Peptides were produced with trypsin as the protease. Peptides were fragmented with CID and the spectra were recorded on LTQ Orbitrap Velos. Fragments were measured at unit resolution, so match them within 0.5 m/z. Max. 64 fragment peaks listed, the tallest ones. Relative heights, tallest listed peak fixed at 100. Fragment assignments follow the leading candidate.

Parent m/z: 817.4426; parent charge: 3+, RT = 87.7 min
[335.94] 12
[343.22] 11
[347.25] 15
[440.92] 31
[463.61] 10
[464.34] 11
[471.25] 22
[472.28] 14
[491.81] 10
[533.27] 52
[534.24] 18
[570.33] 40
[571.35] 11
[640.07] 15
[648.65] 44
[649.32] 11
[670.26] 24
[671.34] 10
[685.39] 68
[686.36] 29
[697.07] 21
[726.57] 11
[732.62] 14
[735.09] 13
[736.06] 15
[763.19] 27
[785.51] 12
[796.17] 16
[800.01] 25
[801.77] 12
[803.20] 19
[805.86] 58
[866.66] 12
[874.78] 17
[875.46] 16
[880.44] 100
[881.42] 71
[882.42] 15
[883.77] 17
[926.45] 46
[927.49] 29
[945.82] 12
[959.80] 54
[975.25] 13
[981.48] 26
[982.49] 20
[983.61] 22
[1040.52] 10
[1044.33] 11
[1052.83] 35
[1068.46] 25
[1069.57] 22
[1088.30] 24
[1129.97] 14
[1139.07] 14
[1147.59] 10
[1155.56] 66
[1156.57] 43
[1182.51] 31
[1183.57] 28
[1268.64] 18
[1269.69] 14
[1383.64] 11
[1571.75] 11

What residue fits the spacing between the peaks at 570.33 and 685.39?
The step is 115.06; aspartate (D) has residue mass 115.03 and matches it.

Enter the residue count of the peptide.
21 residues in total.

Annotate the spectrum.
347.25 is y3, 440.92 is y7(2+), 471.25 is b3, 533.27 is y4, 534.24 is y4 iso1, 570.33 is b4, 571.35 is b4 iso1, 648.65 is y11(2+), 670.26 is y5, 671.34 is y5 iso1, 685.39 is b5, 686.36 is b5 iso1, 726.57 is b13-H2O(2+), 763.19 is y14(2+), 880.44 is y7, 881.42 is y7 iso1, 883.77 is y16(2+), 926.45 is b7, 927.49 is b7 iso1, 959.80 is b17(2+), 981.48 is y8, 982.49 is y8 iso1, 983.61 is b8, 1040.52 is b9, 1052.83 is b18(2+), 1068.46 is y9, 1088.30 is b19(2+), 1139.07 is b20(2+), 1155.56 is b10, 1156.57 is b10 iso1, 1182.51 is y10, 1183.57 is y10 iso1, 1268.64 is b11, 1269.69 is b11 iso1

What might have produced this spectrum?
{"(+229.16)-GAIVDQLGGDLNSTPLHWATR": "very strong, 99%"}

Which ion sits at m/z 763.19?
m/z: 763.19 | Ion: y14(2+) | Description: the last 14 residues (GGDLNSTPLHWATR), charge 2+

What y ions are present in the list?
y3, y4, y5, y7, y8, y9, y10, y11, y14 and y16.

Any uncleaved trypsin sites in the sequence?
No site was missed.